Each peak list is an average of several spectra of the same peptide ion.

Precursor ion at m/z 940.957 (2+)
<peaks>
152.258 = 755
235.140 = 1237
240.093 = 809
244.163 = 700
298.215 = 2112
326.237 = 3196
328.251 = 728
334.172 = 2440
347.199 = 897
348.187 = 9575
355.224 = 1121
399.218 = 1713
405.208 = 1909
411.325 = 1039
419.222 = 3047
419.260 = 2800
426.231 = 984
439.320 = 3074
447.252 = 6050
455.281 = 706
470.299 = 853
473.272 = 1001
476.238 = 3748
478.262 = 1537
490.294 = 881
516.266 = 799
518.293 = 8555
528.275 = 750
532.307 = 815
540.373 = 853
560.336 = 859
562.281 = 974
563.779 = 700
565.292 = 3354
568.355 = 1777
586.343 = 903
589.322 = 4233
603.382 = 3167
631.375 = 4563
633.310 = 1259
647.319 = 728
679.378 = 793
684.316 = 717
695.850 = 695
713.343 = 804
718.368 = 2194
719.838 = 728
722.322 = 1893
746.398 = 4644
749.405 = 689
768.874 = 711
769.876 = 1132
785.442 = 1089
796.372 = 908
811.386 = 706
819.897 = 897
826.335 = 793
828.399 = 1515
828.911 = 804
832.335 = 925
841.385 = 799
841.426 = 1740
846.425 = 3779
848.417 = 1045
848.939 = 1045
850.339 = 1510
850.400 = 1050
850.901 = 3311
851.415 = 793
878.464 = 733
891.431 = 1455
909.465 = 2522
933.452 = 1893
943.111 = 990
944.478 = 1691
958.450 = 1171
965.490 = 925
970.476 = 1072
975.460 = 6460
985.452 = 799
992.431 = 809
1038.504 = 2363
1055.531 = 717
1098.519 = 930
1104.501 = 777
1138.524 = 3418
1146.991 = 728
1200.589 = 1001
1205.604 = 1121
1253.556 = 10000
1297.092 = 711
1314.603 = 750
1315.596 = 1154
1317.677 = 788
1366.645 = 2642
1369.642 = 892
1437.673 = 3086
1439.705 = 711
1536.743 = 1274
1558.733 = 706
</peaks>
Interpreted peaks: 347.20 y3, 399.22 internal-VALD, 476.24 y4, 589.32 y5, 718.37 y6, 768.87 y13(2+), 846.43 y7, 958.45 y8-NH3, 975.46 y8, 1138.52 y9, 1253.56 y10, 1366.65 y11, 1437.67 y12, 1536.74 y13
Rank 1: LAC(cam)VALDYEQELETAR - very high, 99%
PTMs: carbamidomethylation on C3 | Chemical formula: C80H129N21O29S | Calculated mass: 1879.8986 Da | Matched intensity: 25% | Bond coverage: 11 of 15 | Residues whose order the peaks leave open: L1-C3, T14-R16

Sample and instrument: The sample comes from Zea mays. These are CID spectra.